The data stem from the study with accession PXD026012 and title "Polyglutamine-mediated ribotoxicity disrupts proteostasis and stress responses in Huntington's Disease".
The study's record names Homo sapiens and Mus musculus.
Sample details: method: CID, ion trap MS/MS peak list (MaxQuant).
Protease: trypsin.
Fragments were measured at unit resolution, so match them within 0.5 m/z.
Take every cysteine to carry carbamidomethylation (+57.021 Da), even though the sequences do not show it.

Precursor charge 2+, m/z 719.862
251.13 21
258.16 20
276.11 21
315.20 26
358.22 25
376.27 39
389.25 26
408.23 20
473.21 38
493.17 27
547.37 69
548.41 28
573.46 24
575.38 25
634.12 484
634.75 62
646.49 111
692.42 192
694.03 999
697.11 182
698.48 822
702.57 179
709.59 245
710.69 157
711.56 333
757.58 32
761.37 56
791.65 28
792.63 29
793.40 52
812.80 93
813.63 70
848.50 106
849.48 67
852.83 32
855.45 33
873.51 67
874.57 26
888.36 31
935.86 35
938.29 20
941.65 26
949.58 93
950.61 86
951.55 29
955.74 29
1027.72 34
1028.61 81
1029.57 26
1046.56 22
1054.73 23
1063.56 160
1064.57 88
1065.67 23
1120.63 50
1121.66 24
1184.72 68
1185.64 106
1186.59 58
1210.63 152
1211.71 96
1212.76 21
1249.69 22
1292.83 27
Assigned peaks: y2 276.11 | y3 389.25 | y5 547.37 | y6 646.49 | y7 761.37 | y8 848.50 | y9 949.58 | y10 1063.56 | y11 1210.63 | b3 376.27 | b7 793.40 | y2-H2O 258.16 | y10-NH3 1046.56 | b3-H2O 358.22 | b4-NH3 473.21 | y5 13C 548.41 | y8 13C 849.48 | y10 13C 1064.57 | y11 13C 1211.71
Top hit: (+43.01)-GKFNTSDVSAIEK
How sure: likely
Not ruled out: GK(+43.01)FNTSDVSAIEK, unlikely
The fragments leave the site open.
From protein: Hexokinase-1 (HK1, P19367)
Residues: 332-344
Organism: Homo sapiens
Precursor neutral mass: 1437.709 Da